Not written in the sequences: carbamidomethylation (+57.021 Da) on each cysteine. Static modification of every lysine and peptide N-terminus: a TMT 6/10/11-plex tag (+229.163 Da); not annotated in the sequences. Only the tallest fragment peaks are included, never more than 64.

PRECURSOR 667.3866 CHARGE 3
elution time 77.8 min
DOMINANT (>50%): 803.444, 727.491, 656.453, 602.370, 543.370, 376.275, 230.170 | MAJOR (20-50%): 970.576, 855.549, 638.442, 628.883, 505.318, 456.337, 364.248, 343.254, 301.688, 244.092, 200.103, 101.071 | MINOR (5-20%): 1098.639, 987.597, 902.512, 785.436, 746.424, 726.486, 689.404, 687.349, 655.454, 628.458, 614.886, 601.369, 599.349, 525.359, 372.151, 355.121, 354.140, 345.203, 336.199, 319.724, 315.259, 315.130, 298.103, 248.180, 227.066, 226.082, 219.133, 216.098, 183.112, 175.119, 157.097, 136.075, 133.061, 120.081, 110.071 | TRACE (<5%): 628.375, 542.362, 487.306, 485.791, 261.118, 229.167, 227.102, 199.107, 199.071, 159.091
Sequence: ILSLAQDQVGGSPEK (confidence 99%)
Precursor error: +1.2 ppm
Intensity explained: 79%
Bonds covered: 14 of 14
From protein: Complement component 4A (C4A, A0AAA9S3H4)
Neutral mass: 1999.138 Da
Residues the ladder does not order: none
Assignments:
immonium Q 101.07
int. VG 157.10
int. PE-CO 199.11
int. AQ 200.10
int. QD-CO 216.10
int. PE 227.10
tag ion 230.17
int. QD 244.09
y3++ 301.69
int. AQD 315.13
a1 315.26
y4-H2O++ 336.20
b1 343.25
y4++ 345.20
int. QDQ 372.15
y1 376.28
b2 456.34
y2-H2O 487.31
y2 505.32
b3-H2O 525.36
b3 543.37
y3 602.37
a4 628.46
b4-H2O 638.44
b4 656.45
y4 689.40
b5 727.49
y5 746.42
y6-H2O 785.44
y6 803.44
b6 855.55
y7 902.51
b7 970.58
b8 1098.64

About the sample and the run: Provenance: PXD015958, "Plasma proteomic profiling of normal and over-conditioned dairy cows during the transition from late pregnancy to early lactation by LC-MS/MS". Species of origin: Bos taurus. Recorded for this sample: strain: Holstein; material: blood plasma. Protein cleavage by trypsin. Mass spectrometer used: Q Exactive Plus.